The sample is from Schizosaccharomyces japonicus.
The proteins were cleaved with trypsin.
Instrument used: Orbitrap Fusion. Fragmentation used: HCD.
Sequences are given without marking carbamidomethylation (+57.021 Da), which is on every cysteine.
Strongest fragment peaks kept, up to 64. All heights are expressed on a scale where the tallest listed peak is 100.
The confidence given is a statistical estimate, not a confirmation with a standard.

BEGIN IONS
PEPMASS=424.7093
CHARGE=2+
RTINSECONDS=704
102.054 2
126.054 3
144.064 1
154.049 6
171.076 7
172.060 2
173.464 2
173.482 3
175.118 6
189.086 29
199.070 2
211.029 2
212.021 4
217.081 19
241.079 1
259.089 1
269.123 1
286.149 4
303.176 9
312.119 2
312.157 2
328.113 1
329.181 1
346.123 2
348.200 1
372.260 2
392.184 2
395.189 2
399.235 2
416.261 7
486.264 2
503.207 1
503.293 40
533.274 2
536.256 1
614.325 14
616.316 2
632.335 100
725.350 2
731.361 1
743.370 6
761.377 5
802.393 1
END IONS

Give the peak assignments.
102.054 -> imm E, 175.118 -> y1, 189.086 -> a2, 199.070 -> b2-18, 217.081 -> b2, 241.079 -> internal EE-18, 259.089 -> internal EE, 286.149 -> y2-17, 303.176 -> y2, 328.113 -> b3-18, 329.181 -> internal SLQ, 346.123 -> b3, 399.235 -> y3-17, 416.261 -> y3, 486.264 -> y4-17, 503.293 -> y4, 614.325 -> y5-18, 632.335 -> y5, 743.370 -> y6-18, 761.377 -> y6

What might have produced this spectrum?
SEESLQR (prob. 0.99)

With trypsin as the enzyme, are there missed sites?
Missed sites: 0.

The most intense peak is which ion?
The ion at m/z 632.335 is y5, corresponding to the last 5 residues (ESLQR), charge 1+.

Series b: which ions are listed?
b2 and b3.